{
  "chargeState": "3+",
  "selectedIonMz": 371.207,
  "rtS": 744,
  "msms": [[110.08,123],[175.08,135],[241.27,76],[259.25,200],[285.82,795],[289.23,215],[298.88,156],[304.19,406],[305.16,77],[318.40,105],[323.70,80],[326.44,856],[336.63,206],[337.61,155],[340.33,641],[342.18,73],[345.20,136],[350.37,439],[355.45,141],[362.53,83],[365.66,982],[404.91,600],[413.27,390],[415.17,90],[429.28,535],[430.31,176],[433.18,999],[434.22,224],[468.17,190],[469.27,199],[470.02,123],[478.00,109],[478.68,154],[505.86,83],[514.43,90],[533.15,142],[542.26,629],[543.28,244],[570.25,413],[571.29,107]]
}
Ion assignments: 175.08 y(1) +R, 304.19 y(2) +E, 433.18 y(3) +E, 570.25 y(4) +H, 285.82 y(4)²⁺, 342.18 y(5)²⁺ +L, 429.28 b(2) +(+229.16)-AQ, 542.26 b(3) +L, 340.33 b(4)²⁺ +H, 404.91 b(5)²⁺ +E, 469.27 b(6)²⁺ +E, 415.17 y(3)-H2O, 514.43 a(3), 110.08 imm(H), 430.31 b(2) M+1, 434.22 y(3) M+1, 543.28 b(3) M+1, 571.29 y(4) M+1
Candidate: (+229.16)-AQLHEER
Probability correct: 99%
Other contenders: none found
Mods: a TMT 6/10/11-plex tag on the N-terminus
Formula: C44[13C]4H79N14[15N]O15
Matched intensity: 56%
Bonds covered: 5 of 6
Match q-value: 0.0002
From protein: Thyroid hormone receptor interactor 11 (Trip11, B2RY51)
Species: Mus musculus
Neutral mass: 1110.599 Da
Order not shown by the fragments: A1-Q2

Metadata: The sample originates from Mus musculus. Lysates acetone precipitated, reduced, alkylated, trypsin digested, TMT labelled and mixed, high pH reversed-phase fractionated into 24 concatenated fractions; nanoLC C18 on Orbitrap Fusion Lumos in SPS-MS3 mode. Proteins were digested with trypsin. Fragmentation | CID. Fragments were measured at unit resolution, so match them within 0.5 m/z.